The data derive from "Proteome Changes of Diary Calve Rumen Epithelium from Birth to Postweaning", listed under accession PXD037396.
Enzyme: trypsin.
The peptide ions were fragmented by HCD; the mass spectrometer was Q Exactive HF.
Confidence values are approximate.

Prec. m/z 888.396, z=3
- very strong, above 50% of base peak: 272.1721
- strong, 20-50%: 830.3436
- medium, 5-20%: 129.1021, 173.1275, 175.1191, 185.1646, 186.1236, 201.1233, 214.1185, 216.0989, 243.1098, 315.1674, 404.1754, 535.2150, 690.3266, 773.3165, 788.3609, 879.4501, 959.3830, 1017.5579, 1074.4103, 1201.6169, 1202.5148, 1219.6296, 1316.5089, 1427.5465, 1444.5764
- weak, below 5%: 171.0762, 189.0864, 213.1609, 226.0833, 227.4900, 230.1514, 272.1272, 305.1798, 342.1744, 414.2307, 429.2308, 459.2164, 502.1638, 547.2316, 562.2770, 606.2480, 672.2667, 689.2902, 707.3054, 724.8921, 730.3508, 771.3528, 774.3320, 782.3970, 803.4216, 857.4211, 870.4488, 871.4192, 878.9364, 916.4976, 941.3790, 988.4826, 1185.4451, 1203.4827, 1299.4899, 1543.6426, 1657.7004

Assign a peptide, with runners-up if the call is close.
STTNMATVTVNVQNQDEGPEC(+57.02)DPR - 99%

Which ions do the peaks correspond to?
ion	m/z
y2	272.1721
y7	830.3436
y11	1316.5089
y9	1074.4103
y8	959.3830
y6	773.3165
y12	1444.5764
y1	175.1191
b8-H2O	788.3609
y12-NH3	1427.5465
int. VN	214.1185
int. TVN	315.1674
int. VN-CO	186.1236
b5	535.2150
int. QN	243.1098
int. TV-CO	173.1275
int. TN	216.0989
int. TV	201.1233
b4	404.1754
b2	189.0864
b7-H2O	689.2902
y11-NH3	1299.4899
b3-H2O	272.1272
y8-H2O	941.3790
int. VTVN	414.2307
b7	707.3054
b6	606.2480
y4	547.2316
int. NVQ	342.1744
b10-H2O	988.4826
y10-NH3	1185.4451
y14	1657.7004
y13	1543.6426
b2-H2O	171.0762